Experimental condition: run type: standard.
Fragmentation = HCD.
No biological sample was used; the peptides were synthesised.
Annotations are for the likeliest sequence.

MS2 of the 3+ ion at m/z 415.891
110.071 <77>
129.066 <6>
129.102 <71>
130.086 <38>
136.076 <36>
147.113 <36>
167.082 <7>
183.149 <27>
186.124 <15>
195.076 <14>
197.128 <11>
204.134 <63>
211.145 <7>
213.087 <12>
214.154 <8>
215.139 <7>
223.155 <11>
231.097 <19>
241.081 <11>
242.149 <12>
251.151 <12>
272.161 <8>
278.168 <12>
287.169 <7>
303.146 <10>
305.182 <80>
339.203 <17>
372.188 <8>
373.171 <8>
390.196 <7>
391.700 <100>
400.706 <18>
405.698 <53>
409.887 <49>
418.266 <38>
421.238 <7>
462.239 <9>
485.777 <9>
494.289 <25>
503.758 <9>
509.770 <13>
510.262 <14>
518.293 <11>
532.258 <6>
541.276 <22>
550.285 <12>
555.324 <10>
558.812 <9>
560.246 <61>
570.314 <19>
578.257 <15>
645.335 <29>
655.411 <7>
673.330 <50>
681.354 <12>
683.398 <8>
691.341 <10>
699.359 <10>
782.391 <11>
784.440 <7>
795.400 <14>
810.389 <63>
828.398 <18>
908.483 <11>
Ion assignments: 147.11 [y1], 204.13 [y2], 305.18 [y3], 418.27 [y4], 555.32 [y5], 278.17 [y5 2+], 494.29 [y8 2+], 558.81 [y9 2+], 578.26 [b4], 691.34 [b5], 828.40 [b6], 550.29 [b9 2+], 129.10 [y1-H2O], 130.09 [y1-NH3], 186.12 [y2-H2O], 287.17 [y3-H2O], 485.78 [y8-NH3 2+], 241.08 [b2-H2O], 560.25 [b4-H2O], 673.33 [b5-H2O], 810.39 [b6-H2O], 405.70 [b6-H2O 2+], 462.24 [b7-H2O 2+], 541.28 [b9-H2O 2+], 231.10 [a2], 409.89 [p-H2O 3+], 197.13 [int IT-H2O], 215.14 [int IT], 223.16 [int IH-CO], 251.15 [int IH], 272.16 [int ITG], 570.31 [int YRIH], 110.07 [H immonium], 136.08 [Y immonium]
Peptide call: EEYRIHITGK - 0.99
Chemical formula: C55H88N16O17 | Observed mass: 1244.651 Da | Stretches of unproven order: Y3-R4
Probable co-eluting peptide: PIQINYKQDK, charge 3, m/z 416.23; its peaks: 211.15 [b2], 339.20 [b3], 390.20 [y3], 518.29 [y4], 681.35 [y5], 795.40 [y6], 908.48 [y7]